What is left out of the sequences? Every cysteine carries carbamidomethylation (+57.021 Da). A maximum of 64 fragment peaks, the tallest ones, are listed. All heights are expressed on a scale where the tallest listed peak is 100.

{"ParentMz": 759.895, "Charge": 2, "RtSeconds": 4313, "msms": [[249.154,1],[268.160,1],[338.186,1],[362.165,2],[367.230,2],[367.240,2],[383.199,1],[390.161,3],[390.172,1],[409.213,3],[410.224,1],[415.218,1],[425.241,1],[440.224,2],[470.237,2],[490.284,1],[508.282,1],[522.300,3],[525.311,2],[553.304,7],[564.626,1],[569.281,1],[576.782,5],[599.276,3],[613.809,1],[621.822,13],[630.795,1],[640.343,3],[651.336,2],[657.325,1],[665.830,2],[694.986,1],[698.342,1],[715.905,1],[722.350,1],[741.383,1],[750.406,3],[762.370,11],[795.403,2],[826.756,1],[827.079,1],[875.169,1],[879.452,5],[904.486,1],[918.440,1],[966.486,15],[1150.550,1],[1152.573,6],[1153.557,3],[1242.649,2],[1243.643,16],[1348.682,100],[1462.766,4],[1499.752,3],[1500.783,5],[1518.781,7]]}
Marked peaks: {"b3": 268.160, "y2": 338.186, "b4": 367.230, "y3": 409.213, "y7++": 440.224, "int(PVWS)": 470.237, "y4": 522.300, "a5": 525.311, "b5": 553.304, "y9++": 576.782, "int(PVWSE)": 599.276, "b6": 640.343, "y5": 651.336, "y11-H2O++": 665.830, "int(PVWSEV)": 698.342, "y6": 750.406, "y7": 879.452, "y8": 966.486, "y9": 1152.573, "y11": 1348.682, "precursor": 1518.781}
Sequence: GLPVWSEVELAYR, probability 99%
Elemental formula: C71H107N17O20
Calculated mass: 1517.7878 Da
Bonds covered: 10 of 12
Precursor neutral mass: 1517.775 Da

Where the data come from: The enzyme used for digestion was trypsin.